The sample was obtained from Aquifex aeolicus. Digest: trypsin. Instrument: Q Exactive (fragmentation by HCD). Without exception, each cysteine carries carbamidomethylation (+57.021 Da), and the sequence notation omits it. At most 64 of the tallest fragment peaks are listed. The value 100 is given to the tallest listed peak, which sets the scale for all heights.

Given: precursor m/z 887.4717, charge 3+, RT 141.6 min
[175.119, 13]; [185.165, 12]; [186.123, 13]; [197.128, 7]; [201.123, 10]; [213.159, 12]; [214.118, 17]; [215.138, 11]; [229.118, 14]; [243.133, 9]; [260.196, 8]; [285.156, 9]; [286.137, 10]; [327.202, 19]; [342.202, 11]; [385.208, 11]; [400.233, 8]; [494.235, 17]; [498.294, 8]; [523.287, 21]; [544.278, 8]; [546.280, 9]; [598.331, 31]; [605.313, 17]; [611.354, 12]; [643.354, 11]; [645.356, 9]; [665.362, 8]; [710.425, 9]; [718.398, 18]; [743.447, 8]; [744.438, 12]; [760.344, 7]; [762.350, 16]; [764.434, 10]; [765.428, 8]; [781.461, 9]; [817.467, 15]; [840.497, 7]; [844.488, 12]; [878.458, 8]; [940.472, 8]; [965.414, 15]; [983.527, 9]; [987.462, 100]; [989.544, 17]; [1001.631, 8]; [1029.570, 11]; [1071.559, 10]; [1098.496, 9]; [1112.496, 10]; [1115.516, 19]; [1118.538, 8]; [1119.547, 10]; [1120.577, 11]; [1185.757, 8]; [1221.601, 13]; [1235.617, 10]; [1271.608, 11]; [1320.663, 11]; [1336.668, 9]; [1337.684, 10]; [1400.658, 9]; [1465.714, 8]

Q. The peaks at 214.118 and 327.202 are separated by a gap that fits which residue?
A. They sit 113.084 apart, and that matches leucine or isoleucine (L/I) (residue mass 113.084).

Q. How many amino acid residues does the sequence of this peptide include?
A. It contains 25 residues.

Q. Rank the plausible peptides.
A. {"NVLVNAVAPGFIETDMTAVLSEEIK": "90%"}

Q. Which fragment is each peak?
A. a_2 = 186.12, b_2 = 214.12, y_2 = 260.20, VNA internal = 285.16, b_3 = 327.20, y_7-H2O^2+ = 400.23, b_5-NH3 = 523.29, PGFIE internal = 544.28, y_5 = 605.31, b_6 = 611.35, b_7 = 710.43, y_6 = 718.40, b_8-NH3 = 764.43, b_8 = 781.46, y_7 = 817.47, y_17^2+ = 940.47, y_9 = 989.54, y_10 = 1120.58, y_11 = 1235.62, y_12 = 1336.67, y_13 = 1465.71